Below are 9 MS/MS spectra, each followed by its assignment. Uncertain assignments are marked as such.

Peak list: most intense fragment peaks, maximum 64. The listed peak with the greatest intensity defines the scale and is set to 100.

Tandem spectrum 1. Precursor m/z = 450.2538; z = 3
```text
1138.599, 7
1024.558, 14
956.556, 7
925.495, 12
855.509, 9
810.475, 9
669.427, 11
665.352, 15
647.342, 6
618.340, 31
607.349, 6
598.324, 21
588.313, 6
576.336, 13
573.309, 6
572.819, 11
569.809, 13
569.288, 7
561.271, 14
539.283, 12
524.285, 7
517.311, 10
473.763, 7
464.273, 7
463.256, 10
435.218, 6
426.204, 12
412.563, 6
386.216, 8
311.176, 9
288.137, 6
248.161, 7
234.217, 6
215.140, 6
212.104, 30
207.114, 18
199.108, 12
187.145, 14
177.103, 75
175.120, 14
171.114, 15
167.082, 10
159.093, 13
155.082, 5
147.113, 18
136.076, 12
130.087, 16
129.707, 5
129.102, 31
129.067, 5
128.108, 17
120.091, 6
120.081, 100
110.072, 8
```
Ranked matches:
- LPNVDLVLSQTK with a sodium ion in place of a proton (+21.982 Da) (unlocalised), 0.90
Precursor neutral mass: 1347.740 Da
Fragment assignments: 147.113 (y1); 248.161 (y2); 463.256 (y4); 576.336 (y5); 925.495 (y8); 1024.558 (y9); 1138.599 (y10); 569.809 (y10^2); 618.340 (y11^2); 561.271 (b5); 129.102 (y1-H2O); 130.087 (y1-NH3)

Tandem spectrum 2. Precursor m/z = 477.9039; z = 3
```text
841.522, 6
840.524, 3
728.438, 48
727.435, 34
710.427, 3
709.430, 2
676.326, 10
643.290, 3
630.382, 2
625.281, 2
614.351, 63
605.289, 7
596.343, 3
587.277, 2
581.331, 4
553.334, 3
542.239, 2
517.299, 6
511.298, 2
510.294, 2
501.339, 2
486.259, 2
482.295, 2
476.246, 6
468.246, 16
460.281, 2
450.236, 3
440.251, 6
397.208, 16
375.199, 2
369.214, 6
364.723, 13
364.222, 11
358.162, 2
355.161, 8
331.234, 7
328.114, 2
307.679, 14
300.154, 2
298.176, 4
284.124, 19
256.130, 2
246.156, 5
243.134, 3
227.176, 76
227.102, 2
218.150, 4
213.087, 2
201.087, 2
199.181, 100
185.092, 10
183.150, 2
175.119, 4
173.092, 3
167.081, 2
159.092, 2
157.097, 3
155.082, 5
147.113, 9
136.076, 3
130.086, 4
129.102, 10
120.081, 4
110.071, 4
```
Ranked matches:
- [+42.0106]-AALEDTLAETEAR, 0.35
- none of these, 0.65
Precursor neutral mass: 1430.690 Da
Fragment assignments: 175.119 (y1); 246.156 (y2); 375.199 (y3); 476.246 (y4); 605.289 (y5); 676.326 (y6); 185.092 (b2); 298.176 (b3); 643.290 (b6); 587.277 (y5-H2O); 167.081 (b2-H2O); 625.281 (b6-H2O); 157.097 (a2)

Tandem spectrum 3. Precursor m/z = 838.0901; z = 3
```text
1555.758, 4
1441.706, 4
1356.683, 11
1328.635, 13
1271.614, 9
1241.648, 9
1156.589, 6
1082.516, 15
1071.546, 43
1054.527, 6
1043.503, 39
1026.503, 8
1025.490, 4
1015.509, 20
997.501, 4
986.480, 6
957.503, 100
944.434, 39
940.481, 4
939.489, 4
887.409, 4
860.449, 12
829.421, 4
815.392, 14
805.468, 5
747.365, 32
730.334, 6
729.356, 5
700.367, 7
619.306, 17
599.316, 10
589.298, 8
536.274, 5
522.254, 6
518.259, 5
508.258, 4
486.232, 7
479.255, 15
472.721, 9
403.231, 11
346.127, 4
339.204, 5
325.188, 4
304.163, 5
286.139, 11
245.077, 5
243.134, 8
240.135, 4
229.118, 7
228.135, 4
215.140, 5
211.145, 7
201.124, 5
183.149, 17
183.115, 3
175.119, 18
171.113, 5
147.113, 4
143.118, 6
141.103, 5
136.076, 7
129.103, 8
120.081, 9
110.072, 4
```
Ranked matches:
- K[+57.0215]ANDITDEVLDGLNPIQTDVER, 0.55
- KAND[+57.0215]ITDEVLDGLNPIQTDVER, 0.10
- none of these, 0.35
The doubt is over which residue is modified.
Precursor neutral mass: 2511.248 Da
Fragment assignments for the first candidate: 175.119 (y1); 304.163 (y2); 403.231 (y3); 518.259 (y4); 619.306 (y5); 747.365 (y6); 860.449 (y7); 957.503 (y8); 479.255 (y8^2); 1071.546 (y9); 536.274 (y9^2); 1241.648 (y11); 1356.683 (y12); 486.232 (b4); 599.316 (b5); 700.367 (b6); 815.392 (b7); 944.434 (b8); 472.721 (b8^2); 1043.503 (b9); 522.254 (b9^2); 1156.589 (b10); 1271.614 (b11); 1328.635 (b12); 1555.758 (b14); 729.356 (y6-H2O); 730.334 (y6-NH3); 939.489 (y8-H2O); 940.481 (y8-NH3); 1054.527 (y9-NH3); 240.135 (b2-NH3); 120.081 (b2-H2O^2); 1025.490 (b9-H2O); 1015.509 (a9); 143.118 (int. GL-CO); 171.113 (int. GL); 183.149 (int. PI-CO); 201.124 (int. DI-CO); 211.145 (int. PI); 215.140 (int. IT); 228.135 (int. LN); 229.118 (int. DI); 245.077 (int. DE); 286.139 (int. LDG); 325.188 (int. LNP); 339.204 (int. PIQ); 346.127 (int. TDE)

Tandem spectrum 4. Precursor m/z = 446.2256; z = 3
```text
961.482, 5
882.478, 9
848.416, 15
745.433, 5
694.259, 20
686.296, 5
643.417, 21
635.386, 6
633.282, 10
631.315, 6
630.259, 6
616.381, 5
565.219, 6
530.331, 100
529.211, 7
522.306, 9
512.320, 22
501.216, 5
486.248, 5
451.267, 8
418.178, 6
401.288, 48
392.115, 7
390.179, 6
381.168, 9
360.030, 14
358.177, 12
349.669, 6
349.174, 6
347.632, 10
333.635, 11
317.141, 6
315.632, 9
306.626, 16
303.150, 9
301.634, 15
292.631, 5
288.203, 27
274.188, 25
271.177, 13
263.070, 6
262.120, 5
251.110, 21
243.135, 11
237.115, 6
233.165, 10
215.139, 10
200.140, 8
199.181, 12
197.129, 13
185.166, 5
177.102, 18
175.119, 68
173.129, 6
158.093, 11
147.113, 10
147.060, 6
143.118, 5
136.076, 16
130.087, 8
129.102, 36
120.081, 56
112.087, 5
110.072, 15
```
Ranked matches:
- [+43.0058]-MKDM[+15.9949]ELELLR, 0.85
- none of these, 0.15
Modified residues: carbamylation on the N-terminus and oxidation on M4
Precursor neutral mass: 1335.655 Da
Fragment assignments: 175.119 (y1); 288.203 (y2); 401.288 (y3); 530.331 (y4); 643.417 (y5); 303.150 (b2); 418.178 (b3); 565.219 (b4); 694.259 (b5); 347.632 (b5^2); 158.093 (y1-NH3); 271.177 (y2-NH3); 512.320 (y4-H2O); 501.216 (b4-CH4SO); 630.259 (b5-CH4SO); 147.060 (a1); 390.179 (a3); 215.139 (int. EL-CO); 243.135 (int. EL); 263.070 (int. DM[+15.9949]); 392.115 (int. DM[+15.9949]E); 112.087 (immonium R-NH3)

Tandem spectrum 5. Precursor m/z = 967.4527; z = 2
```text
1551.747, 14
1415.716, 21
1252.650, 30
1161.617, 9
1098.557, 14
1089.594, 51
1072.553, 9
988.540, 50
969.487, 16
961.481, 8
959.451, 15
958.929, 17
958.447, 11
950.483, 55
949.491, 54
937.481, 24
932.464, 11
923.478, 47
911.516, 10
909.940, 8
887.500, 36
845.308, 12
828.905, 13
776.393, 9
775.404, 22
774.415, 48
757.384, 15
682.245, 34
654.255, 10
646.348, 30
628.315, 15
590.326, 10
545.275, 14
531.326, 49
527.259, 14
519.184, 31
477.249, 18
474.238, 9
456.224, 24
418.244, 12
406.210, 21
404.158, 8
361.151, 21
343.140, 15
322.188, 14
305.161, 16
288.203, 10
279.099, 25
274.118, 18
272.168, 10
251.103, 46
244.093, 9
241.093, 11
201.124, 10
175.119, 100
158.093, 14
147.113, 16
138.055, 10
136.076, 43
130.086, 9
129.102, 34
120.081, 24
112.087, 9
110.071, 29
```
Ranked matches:
- DYSH[+15.9949]YYTTIQDLRDK, 0.75
- none of these, 0.25
Precursor neutral mass: 1932.891 Da
Fragment assignments: 147.113 (y1); 418.244 (y3); 531.326 (y4); 646.348 (y5); 774.415 (y6); 887.500 (y7); 988.540 (y8); 1089.594 (y9); 1252.650 (y10); 1415.716 (y11); 909.940 (y14^2); 279.099 (b2); 519.184 (b4); 682.245 (b5); 845.308 (b6); 129.102 (y1-H2O); 130.086 (y1-NH3); 757.384 (y6-NH3); 1072.553 (y9-NH3); 1551.747 (y12-NH3); 251.103 (a2); 654.255 (a5); 958.447 (prec-H2O^2); 958.929 (prec-NH3^2); 241.093 (int. SH[+15.9949]); 244.093 (int. QD); 404.158 (int. YSH[+15.9949]); 110.071 (immonium H); 112.087 (immonium R-NH3); 136.076 (immonium Y)

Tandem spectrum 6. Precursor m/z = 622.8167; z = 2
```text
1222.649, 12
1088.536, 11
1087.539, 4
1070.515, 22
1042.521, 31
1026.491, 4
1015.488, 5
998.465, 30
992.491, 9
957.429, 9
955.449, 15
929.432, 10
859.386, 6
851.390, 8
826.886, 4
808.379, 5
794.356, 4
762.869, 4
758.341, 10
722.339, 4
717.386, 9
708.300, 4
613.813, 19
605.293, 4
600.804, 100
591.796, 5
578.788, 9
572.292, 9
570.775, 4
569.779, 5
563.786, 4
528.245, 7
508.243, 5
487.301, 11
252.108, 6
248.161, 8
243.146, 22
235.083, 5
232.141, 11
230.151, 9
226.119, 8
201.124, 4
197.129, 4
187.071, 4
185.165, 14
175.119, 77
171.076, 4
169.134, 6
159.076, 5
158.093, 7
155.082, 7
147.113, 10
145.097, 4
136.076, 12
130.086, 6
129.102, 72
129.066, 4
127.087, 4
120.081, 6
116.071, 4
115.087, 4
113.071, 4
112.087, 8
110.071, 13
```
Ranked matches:
- TKFETEQALR with a sodium ion in place of a proton (+21.982 Da); the site is not settled, 0.90
Precursor neutral mass: 1243.619 Da
Fragment assignments: 175.119 (y1); 487.301 (y4); 717.386 (y6); 1015.488 (y8); 508.243 (y8^2); 572.292 (y9^2); 230.151 (b2); 528.245 (b4); 758.341 (b6); 957.429 (b8); 1070.515 (b9); 158.093 (y1-NH3); 851.390 (y7-NH3); 998.465 (y8-NH3); 563.786 (y9-NH3^2); 929.432 (a8); 1042.521 (a9); 613.813 (prec-H2O^2); 112.087 (immonium R-NH3); 120.081 (immonium F)

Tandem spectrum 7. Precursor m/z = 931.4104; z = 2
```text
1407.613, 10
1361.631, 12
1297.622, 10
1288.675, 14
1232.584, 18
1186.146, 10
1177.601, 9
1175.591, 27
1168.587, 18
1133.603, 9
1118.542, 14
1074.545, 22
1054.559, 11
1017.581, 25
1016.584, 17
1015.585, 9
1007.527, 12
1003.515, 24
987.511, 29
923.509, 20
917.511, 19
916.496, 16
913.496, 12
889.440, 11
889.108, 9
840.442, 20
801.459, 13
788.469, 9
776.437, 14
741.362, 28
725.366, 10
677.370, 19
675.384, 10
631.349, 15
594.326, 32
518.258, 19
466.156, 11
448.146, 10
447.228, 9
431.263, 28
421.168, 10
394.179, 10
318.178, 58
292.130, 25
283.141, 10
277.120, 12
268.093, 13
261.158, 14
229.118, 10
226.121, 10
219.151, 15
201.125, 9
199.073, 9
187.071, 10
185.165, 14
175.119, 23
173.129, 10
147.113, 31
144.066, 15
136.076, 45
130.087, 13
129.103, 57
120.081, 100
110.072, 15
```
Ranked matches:
- [+42.0106]-ENGGTENMFVM[+15.9949]YLGNK, 0.80
- none of these, 0.20
Precursor neutral mass: 1860.806 Da
Fragment assignments: 147.113 (y1); 261.158 (y2); 318.178 (y3); 431.263 (y4); 594.326 (y5); 741.362 (y6); 840.442 (y7); 987.511 (y8); 1118.542 (y9); 1232.584 (y10); 1361.631 (y11); 129.103 (y1-H2O); 130.087 (y1-NH3); 776.437 (y7-CH4SO); 923.509 (y8-CH4SO); 1168.587 (y10-CH4SO); 1297.622 (y11-CH4SO); 268.093 (b2-H2O); 144.066 (a1); 394.179 (int. FVM[+15.9949]); 120.081 (immonium F); 136.076 (immonium Y)

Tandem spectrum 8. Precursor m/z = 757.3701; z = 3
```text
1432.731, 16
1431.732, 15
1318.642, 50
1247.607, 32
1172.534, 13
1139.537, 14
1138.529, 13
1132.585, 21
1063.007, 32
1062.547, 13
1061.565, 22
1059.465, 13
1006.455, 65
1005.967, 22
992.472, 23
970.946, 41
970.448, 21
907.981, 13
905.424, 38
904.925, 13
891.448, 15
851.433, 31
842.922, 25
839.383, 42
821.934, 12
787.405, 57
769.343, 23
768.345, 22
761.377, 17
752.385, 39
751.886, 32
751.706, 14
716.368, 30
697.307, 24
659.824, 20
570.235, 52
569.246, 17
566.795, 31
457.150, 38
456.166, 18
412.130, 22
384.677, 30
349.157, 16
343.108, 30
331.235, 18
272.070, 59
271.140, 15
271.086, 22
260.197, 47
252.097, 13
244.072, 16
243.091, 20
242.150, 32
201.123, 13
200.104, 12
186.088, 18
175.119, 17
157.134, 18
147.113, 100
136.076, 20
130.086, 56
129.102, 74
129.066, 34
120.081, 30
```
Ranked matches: not identified
Precursor neutral mass: 2269.088 Da

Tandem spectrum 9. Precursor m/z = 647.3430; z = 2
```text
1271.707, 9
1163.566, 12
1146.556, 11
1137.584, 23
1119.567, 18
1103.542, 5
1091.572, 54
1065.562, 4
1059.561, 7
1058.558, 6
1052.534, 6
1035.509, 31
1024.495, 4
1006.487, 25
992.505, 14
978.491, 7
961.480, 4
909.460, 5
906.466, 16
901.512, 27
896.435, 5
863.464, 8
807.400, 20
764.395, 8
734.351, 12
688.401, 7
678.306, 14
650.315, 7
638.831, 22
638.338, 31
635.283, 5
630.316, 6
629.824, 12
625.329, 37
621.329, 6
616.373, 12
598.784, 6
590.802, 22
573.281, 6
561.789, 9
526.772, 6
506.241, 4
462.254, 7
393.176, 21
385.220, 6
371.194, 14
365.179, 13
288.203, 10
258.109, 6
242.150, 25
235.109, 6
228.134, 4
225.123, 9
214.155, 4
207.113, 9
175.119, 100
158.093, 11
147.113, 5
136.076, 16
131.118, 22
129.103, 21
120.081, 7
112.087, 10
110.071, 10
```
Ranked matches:
- IQEVGEITNLR plus a sodium ion in place of a proton (+21.982 Da), site not determined, 0.90
Precursor neutral mass: 1292.671 Da
Fragment assignments: 175.119 (y1); 288.203 (y2); 616.373 (y5); 901.512 (y8); 1052.534 (y9); 526.772 (y9^2); 590.802 (y10^2); 242.150 (b2); 393.176 (b3); 678.306 (b6); 1006.487 (b9); 1119.567 (b10); 158.093 (y1-NH3); 385.220 (y3-NH3); 1035.509 (y9-NH3); 1163.566 (y10-NH3); 225.123 (b2-NH3); 214.155 (a2); 365.179 (a3); 650.315 (a6); 978.491 (a9); 1091.572 (a10); 638.338 (prec-H2O^2); 638.831 (prec-NH3^2); 228.134 (int. NL); 112.087 (immonium R-NH3)

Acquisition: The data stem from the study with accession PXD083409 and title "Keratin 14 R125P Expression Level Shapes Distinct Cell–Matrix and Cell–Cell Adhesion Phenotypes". The sample material stems from Homo sapiens. Digested with trypsin. Note that the instrument was Q Exactive HF.